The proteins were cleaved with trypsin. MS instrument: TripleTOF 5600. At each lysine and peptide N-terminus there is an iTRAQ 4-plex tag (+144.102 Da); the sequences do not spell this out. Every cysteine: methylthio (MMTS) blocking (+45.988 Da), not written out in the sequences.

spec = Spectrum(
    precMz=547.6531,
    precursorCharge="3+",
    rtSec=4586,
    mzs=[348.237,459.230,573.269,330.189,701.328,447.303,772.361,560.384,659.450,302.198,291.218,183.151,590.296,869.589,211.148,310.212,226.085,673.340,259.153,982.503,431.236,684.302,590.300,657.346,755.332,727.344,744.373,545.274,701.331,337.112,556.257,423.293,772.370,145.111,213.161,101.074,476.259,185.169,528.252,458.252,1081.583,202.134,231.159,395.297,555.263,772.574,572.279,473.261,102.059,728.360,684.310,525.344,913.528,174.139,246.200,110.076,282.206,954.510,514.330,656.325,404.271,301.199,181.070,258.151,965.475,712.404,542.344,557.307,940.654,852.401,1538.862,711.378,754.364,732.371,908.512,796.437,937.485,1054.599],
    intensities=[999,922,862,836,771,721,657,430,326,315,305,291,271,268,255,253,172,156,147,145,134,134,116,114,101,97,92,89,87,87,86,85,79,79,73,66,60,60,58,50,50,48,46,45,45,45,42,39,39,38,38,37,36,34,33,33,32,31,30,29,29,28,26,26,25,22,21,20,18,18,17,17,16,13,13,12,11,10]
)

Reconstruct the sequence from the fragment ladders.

Precursor neutral mass is 1639.937 Da (m/z 547.6531, charge state 3+).

y ladder (C-terminus first), start = water + proton (19.018):
y1 291.218: +272.200 = K(+144.10)
y2 348.237: +57.019 = G
y3 447.303: +99.066 = V
y4 560.384: +113.081 = L/I
y5 659.450: +99.066 = V
y7 869.589: +210.139 = possibly L/I + P (order not shown)
Gap from the last y ion to MH+: 771.36 = a gap (residues unknown)

b-ion ladder, read starting at the N-terminus, from a single proton (1.007):
b1 202.134: +201.127 = G with the terminal +144.10
b2 259.153: +57.019 = G
b3 330.189: +71.036 = A
b4 459.230: +129.041 = E
b5 573.269: +114.039 = N
b6 701.331: +128.062 = Q
b7 772.370: +71.039 = A
b9 982.503: +210.133 = possibly L/I + P (order not shown)
b10 1081.583: +99.080 = V

What the steps support is GGAENQA{210.133}VLVGK; they leave the rest open. L = Leu or Ile.

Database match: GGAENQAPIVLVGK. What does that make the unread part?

210.133 = PI (calculated 210.137)
The whole peptide comes to 1639.950 Da, against 1639.937 measured.

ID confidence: 0.99
Identified fragments: 348.237 is y2, 459.230 is b4, 573.269 is b5, 330.189 is b3, 447.303 is y3, 560.384 is y4, 659.450 is y5, 302.198 is a3, 291.218 is y1, 869.589 is y7, 310.212 is PIV internal, 673.340 is a6, 259.153 is b2, 982.503 is b9, 431.236 is a4, 755.332 is b7-NH3, 744.373 is a7, 701.331 is b6, 556.257 is b5-NH3, 423.293 is PIVL internal, 772.370 is b7, 213.161 is IV internal, 1081.583 is b10, 202.134 is b1, 231.159 is a2, 555.263 is b5-H2O, 684.310 is b6-NH3, 174.139 is a1, 954.510 is a9, 965.475 is b9-NH3, 852.401 is b8-NH3, 754.364 is b7-H2O